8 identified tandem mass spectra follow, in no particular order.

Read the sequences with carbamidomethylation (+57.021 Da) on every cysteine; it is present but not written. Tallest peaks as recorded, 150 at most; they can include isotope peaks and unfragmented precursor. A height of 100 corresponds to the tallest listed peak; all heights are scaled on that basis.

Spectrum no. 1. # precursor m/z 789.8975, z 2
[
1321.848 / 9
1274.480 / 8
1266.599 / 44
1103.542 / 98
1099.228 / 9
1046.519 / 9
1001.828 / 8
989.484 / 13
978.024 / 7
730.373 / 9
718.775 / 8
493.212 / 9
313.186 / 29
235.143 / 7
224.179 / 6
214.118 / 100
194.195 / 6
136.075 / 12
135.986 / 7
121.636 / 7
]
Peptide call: VNVYGGGTTGQAEAVR (confidence 90%)
Chemical formula: C66H107N21O24
Explained intensity: 72%
Annotation: 136.075 is imm(Y); 214.118 is b2; 313.186 is b3; 1046.519 is y11; 1103.542 is y12; 1266.599 is y13

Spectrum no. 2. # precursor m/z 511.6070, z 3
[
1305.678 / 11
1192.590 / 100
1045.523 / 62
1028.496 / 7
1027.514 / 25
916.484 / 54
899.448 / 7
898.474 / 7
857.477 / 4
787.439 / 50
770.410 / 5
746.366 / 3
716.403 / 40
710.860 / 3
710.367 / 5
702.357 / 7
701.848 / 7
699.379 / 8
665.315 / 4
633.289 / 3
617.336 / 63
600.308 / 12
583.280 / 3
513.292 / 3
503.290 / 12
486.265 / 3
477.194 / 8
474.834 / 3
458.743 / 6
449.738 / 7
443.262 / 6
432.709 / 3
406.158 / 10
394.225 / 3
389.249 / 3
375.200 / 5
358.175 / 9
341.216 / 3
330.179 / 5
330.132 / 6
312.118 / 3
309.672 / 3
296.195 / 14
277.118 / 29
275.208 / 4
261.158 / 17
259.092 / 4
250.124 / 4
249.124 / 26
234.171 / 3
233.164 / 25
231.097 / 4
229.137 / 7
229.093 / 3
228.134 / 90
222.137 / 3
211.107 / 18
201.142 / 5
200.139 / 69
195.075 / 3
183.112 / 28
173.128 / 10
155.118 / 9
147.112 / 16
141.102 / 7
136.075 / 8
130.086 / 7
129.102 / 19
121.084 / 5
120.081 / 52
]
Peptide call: INIFEEAVNNNKK (confidence 99%)
Chemical formula: C67H109N19O22
Explained intensity: 86%
Annotation: 120.081 is imm(F); 121.084 is imm(F) 13C; 129.102 is y1-H2O; 130.086 is y1-NH3; 147.112 is y1; 200.139 is a2; 201.142 is a2 13C; 211.107 is b2-NH3; 228.134 is b2; 229.093 is int(NN); 229.137 is b2 13C; 231.097 is int(EE-CO); 233.164 is int(IF-CO); 249.124 is int(FE-CO); 250.124 is int(FE-CO) 13C; 259.092 is int(EE); 261.158 is int(IF); 275.208 is y2; 277.118 is int(FE); 341.216 is b3; 375.200 is int(NIF); 389.249 is y3; 394.225 is y7(2+); 406.158 is int(FEE); 449.738 is y8-H2O(2+); 458.743 is y8(2+); 477.194 is int(FEEA); 486.265 is y4-NH3; 503.290 is y4; 600.308 is b5-NH3; 617.336 is b5; 699.379 is y6-NH3; 701.848 is y12-NH3(2+); 710.367 is y12(2+); 716.403 is y6; 746.366 is b6; 770.410 is y7-NH3; 787.439 is y7; 898.474 is b8-H2O; 899.448 is b8-NH3; 916.484 is b8; 1027.514 is y9-H2O; 1028.496 is y9-NH3; 1045.523 is y9; 1192.590 is y10; 1305.678 is y11

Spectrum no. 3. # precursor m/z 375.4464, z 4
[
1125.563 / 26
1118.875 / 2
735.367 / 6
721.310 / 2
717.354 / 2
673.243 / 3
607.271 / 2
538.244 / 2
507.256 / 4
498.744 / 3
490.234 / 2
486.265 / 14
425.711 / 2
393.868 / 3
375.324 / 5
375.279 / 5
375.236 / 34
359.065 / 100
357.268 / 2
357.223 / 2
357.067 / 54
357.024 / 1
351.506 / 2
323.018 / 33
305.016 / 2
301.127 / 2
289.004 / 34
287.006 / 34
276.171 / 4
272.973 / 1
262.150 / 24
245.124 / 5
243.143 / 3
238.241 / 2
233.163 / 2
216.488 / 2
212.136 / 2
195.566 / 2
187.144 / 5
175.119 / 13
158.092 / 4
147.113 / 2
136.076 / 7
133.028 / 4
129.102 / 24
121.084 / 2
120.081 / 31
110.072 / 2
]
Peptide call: KFSEDKNFQLSR (confidence 99%)
Chemical formula: C66H103N19O21
Explained intensity: 22%
Annotation: 120.081 is imm(F); 121.084 is imm(F) 13C; 158.092 is y1-NH3; 175.119 is y1; 243.143 is y4-H2O(2+); 245.124 is y2-NH3; 262.150 is y2; 276.171 is b2; 357.223 is y3-H2O; 486.265 is y4-NH3; 490.234 is b8-NH3(2+); 498.744 is b8(2+); 607.271 is b5; 717.354 is b6-H2O; 735.367 is b6

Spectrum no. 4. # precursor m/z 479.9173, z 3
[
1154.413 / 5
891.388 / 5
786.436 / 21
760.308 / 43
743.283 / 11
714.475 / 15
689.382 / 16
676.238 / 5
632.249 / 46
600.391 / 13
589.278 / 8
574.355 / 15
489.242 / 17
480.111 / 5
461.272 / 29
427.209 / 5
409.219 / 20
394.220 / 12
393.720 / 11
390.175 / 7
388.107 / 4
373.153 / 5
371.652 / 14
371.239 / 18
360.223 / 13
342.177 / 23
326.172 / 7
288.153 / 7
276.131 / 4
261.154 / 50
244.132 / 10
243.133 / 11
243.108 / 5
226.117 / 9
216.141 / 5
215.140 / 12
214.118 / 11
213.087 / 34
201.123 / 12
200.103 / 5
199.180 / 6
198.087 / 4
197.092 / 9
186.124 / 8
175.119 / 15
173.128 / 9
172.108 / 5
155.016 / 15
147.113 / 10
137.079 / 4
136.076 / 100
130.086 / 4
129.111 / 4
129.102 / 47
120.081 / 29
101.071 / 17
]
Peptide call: VNQFYPDITVNK (confidence 99%)
Chemical formula: C66H100N16O20
Explained intensity: 62%
Annotation: 101.071 is imm(Q); 120.081 is imm(F); 129.102 is y1-H2O; 130.086 is y1-NH3; 136.076 is imm(Y); 137.079 is imm(Y) 13C; 147.113 is y1; 173.128 is int(TV-CO); 186.124 is a2; 197.092 is b2-NH3; 201.123 is int(TV); 213.087 is int(PD); 214.118 is b2; 215.140 is int(IT); 243.108 is int(NQ); 244.132 is y2-NH3; 261.154 is y2; 326.172 is int(PDI); 342.177 is b3; 360.223 is y3; 390.175 is int(NQF); 393.720 is y7(2+); 461.272 is y4; 489.242 is b4; 574.355 is y5; 689.382 is y6; 786.436 is y7

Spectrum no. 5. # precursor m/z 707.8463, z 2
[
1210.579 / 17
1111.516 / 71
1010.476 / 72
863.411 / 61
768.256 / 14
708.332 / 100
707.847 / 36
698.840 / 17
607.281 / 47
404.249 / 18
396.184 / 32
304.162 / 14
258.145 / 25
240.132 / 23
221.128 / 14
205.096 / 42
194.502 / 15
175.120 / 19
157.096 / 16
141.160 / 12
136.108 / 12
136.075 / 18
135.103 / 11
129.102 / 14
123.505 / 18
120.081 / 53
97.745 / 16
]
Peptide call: FGVTFSEQDKEK (confidence 90%)
Chemical formula: C63H95N15O22
Explained intensity: 56%
Annotation: 120.081 is imm(F); 129.102 is y1-H2O; 157.096 is int(GV); 205.096 is b2; 258.145 is y2-H2O; 304.162 is b3; 404.249 is y3; 698.840 is parent-H2O(2+); 707.847 is parent(2+); 863.411 is y7; 1010.476 is y8; 1111.516 is y9; 1210.579 is y10

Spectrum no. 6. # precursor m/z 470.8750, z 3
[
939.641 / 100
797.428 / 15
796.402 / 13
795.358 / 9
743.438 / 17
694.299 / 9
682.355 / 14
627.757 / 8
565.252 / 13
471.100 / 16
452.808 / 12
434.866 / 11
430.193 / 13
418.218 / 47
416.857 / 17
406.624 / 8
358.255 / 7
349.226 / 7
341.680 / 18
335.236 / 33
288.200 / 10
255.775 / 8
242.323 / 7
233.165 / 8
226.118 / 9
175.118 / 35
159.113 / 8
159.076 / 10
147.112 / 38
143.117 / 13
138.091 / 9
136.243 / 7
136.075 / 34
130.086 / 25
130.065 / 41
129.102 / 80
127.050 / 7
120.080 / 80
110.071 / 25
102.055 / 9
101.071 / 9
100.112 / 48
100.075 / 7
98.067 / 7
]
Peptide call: ADKDWTEM[Oxidation]GWR (confidence 90%)
Chemical formula: C61H87N17O20S
Explained intensity: 15%
Annotation: 102.055 is imm(E); 159.076 is a2; 175.118 is y1; 418.218 is y3; 430.193 is b4; 565.252 is y4; 694.299 is y5

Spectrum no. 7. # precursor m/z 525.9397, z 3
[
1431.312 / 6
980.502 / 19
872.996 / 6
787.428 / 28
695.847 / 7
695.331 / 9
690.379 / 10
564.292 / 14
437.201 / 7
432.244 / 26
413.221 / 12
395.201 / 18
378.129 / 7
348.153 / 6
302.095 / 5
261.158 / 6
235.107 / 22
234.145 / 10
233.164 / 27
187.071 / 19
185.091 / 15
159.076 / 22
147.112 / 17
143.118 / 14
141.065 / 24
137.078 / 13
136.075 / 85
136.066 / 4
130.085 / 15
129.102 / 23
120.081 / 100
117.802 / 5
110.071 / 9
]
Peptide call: FITTYYPSQSGALK (confidence 90%)
Chemical formula: C74H110N16O22
Explained intensity: 57%
Annotation: 120.081 is imm(F); 129.102 is y1-H2O; 130.085 is y1-NH3; 136.075 is imm(Y); 137.078 is imm(Y) 13C; 147.112 is y1; 185.091 is int(PS); 233.164 is a2; 261.158 is b2; 348.153 is int(YPS); 690.379 is y7; 787.428 is y8

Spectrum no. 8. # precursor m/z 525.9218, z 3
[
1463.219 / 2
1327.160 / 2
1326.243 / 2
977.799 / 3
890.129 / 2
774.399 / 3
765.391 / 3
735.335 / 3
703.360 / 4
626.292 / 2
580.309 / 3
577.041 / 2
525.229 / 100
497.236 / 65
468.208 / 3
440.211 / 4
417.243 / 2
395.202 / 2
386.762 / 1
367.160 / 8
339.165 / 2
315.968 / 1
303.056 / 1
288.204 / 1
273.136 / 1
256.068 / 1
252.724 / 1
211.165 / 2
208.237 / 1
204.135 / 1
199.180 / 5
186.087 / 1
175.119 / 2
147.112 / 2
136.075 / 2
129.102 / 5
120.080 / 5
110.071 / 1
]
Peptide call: HSSVTNANGQYEIR (confidence 90%)
Chemical formula: C65H102N22O24
Explained intensity: 7%
Annotation: 110.071 is imm(H); 136.075 is imm(Y); 175.119 is y1; 288.204 is y2; 417.243 is y3; 580.309 is y4; 626.292 is b6; 765.391 is y6

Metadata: Species sampled: Flavobacterium johnsoniae. The digesting enzyme was trypsin. MS/MS acquired on Q Exactive Plus. Fragment peaks have been charge-reduced to 1+ wherever their charge could be determined.